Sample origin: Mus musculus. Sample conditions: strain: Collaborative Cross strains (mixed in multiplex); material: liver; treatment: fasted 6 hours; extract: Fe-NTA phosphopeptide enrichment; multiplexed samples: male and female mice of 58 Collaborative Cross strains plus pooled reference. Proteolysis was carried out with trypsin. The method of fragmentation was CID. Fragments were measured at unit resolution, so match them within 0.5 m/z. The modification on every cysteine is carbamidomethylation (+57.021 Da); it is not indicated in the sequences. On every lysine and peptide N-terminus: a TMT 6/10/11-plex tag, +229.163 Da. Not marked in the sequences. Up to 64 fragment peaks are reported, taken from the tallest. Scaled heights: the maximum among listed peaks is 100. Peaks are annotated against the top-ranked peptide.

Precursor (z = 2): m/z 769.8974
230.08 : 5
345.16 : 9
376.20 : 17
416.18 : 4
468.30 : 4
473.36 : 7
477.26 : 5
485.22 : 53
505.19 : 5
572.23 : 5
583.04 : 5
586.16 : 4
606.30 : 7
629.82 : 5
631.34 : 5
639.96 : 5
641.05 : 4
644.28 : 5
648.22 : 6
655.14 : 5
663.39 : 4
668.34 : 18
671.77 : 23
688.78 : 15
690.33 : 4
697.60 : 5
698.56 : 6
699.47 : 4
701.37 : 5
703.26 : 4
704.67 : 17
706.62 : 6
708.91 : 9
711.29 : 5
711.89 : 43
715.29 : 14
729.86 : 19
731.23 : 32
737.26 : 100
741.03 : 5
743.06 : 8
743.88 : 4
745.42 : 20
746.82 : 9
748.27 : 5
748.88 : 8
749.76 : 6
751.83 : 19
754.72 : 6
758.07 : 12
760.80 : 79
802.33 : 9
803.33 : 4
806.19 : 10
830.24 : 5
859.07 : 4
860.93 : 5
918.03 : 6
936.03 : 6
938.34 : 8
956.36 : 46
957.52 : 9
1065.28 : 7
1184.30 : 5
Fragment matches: 376.20 y1 | 505.19 y2 | 715.29 y4 | 802.33 y5 | 956.36 y7 | 345.16 b1 | 416.18 b2 | 583.04 b3 | 737.26 b5 | 938.34 y7-H2O | 485.22 b3-H3PO4 | 806.19 b6-H2O | 1065.28 b9-H3PO4 | 760.80 parent-H2O++ | 803.33 y5 iso1 | 957.52 y7 iso1
Peptide: DAS[+79.9663]PGSPLEK (99%)
PTMs: phosphorylation on S3 | Chemical formula: C58[13C]8H110N13[15N]2O24P | Error: +0.5 ppm | Bonds covered: 7 of 9 | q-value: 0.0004 | Species: Mus musculus | Stretches of unproven order: P4-G5, P7-L8